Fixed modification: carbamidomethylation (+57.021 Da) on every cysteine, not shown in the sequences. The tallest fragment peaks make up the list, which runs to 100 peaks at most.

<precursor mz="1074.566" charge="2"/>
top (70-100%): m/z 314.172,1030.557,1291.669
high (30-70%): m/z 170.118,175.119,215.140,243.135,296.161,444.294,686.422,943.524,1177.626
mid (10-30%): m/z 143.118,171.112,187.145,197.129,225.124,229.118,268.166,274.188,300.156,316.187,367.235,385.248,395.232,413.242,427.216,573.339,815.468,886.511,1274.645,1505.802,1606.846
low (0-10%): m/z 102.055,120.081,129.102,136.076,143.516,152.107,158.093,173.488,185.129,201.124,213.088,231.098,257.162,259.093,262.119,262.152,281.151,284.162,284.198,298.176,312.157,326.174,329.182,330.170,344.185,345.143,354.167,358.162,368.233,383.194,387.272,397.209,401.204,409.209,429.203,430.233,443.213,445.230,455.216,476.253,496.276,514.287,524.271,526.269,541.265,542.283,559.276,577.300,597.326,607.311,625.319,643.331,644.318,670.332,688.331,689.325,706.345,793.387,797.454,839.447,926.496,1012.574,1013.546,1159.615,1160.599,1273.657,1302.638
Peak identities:
- y1, 175.12
- y2, 274.19
- y3, 387.27
- y4, 444.29
- y5, 573.34
- y6, 686.42
- y7, 815.47
- y8, 886.51
- y9, 943.52
- y10, 1030.56
- y11, 1177.63
- y12, 1291.67
- y13, 1505.80
- y14, 1606.85
- b2, 243.14
- b3, 314.17
- b4, 413.24
- b5, 542.28
- b6, 643.33
- y1-NH3, 158.09
- y2-NH3, 257.16
- y7-H2O, 797.45
- y9-NH3, 926.50
- y11-H2O, 1159.62
- y11-NH3, 1160.60
- y12-H2O, 1273.66
- y12-NH3, 1274.65
- b2-H2O, 225.12
- b3-H2O, 296.16
- b4-H2O, 395.23
- b5-H2O, 524.27
- b6-H2O, 625.32
- b7-H2O, 839.45
- a1, 102.06
- a2, 215.14
- a4, 385.25
- a5, 514.29
- internal AV-CO, 143.12
- internal AV, 171.11
- internal LA, 185.13
- internal VE-CO, 201.12
- internal ET-H2O, 213.09
- internal VE, 229.12
- internal ET, 231.10
- internal NF, 262.12
- internal LAV, 284.20
- internal TK[hydroxyisobutyryl]-H2O, 298.18
- internal AVE, 300.16
- internal TK[hydroxyisobutyryl], 316.19
- internal K[hydroxyisobutyryl]N, 329.18
- internal SGAE, 345.14
- internal AVET, 401.20
- internal ELEG, 429.20
- internal TK[hydroxyisobutyryl]N, 430.23
- internal AELE, 443.21
- internal ETK[hydroxyisobutyryl], 445.23
- internal K[hydroxyisobutyryl]NF, 476.25
- internal ETK[hydroxyisobutyryl]N, 559.28
- internal TK[hydroxyisobutyryl]NF, 577.30
- Imm-F, 120.08
Rank 1: ELAVETK[hydroxyisobutyryl]NFSGAELEGLVR
How sure: highly likely, 90%
Modified residues: hydroxyisobutyrylation on K7 | Monoisotopic mass: 2147.1110 Da | Share of listed intensity explained: 79% | Backbone bonds with an ion: 17 of 18 | From protein: Vesicle-fusing ATPase (Nsf, P46460) | Position in protein: 428-446 | Order not fixed by the main ion series: E1-L2

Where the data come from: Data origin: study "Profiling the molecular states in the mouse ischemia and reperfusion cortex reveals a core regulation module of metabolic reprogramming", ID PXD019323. The sample comes from Mus musculus. The digest was prepared with trypsin. The instrument in this experiment was Q Exactive Plus; ions were fragmented by HCD.